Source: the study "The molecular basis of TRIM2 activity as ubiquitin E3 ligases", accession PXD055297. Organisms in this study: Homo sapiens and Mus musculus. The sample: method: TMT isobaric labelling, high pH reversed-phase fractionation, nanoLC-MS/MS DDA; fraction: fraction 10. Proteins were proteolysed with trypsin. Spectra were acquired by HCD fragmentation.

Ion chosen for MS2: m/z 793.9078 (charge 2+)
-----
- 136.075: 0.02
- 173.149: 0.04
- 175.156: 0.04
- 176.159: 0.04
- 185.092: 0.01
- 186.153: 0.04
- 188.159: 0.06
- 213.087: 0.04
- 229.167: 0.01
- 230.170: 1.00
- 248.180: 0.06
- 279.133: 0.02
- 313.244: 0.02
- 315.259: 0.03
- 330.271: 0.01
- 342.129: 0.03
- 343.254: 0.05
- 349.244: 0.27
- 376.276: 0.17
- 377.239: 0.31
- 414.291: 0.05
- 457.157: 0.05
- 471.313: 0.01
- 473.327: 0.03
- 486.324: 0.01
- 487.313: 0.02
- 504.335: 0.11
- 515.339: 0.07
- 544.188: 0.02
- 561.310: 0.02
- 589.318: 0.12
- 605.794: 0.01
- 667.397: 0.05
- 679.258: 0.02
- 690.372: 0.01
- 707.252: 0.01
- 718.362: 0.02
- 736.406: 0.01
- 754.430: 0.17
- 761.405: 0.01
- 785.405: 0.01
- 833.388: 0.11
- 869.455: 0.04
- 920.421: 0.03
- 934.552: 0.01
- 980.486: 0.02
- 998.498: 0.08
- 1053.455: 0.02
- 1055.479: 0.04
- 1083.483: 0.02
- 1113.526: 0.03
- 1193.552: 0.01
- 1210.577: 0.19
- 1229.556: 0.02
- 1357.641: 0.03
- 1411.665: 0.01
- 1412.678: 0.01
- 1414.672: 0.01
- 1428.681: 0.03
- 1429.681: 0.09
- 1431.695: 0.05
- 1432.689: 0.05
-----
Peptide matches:
#1 [TMT6plex]-FPDEDSYQK[TMT6plex] (confident)
Molecular formula: C66[13C]8H109N13[15N]2O23 | Mass error: -1.2 ppm | Matched intensity: 74% | Bonds covered: 8 of 8 | Measured neutral mass: 1585.801 Da | Stretches of unproven order: none
Identified fragments: 376.276 = y1, 504.335 = y2, 667.397 = y3, 754.430 = y4, 869.455 = y5, 998.498 = y6, 1113.526 = y7, 1210.577 = y8, 605.794 = y8^2+, 377.239 = b1, 589.318 = b3, 718.362 = b4, 833.388 = b5, 920.421 = b6, 1083.483 = b7, 486.324 = y2-H2O, 487.313 = y2-NH3, 980.486 = y6-H2O, 349.244 = a1, 185.092 = PD-CO internal, 213.087 = PD internal, 342.129 = PDE internal, 457.157 = PDED internal, 544.188 = PDEDS internal, 707.252 = PDEDSY internal, 136.075 = imm(Y), 230.170 = cleaved tag